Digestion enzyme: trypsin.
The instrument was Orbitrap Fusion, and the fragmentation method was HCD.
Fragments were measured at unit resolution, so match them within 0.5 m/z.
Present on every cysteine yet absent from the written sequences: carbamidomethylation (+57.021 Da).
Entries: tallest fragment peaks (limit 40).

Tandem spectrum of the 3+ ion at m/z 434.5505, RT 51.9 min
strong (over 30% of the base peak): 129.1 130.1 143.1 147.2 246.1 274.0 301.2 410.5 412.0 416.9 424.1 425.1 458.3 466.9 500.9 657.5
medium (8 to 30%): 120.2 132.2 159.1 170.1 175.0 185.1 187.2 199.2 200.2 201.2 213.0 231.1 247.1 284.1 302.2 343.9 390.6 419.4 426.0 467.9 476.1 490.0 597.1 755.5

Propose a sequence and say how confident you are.
DWDDLAKPDVK, 0.98

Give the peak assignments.
147.2 y1
246.1 y2
458.3 y4
657.5 y6
500.9 y9^2+
129.1 y1-18
284.1 b2-18
274.0 a2
159.1 W immonium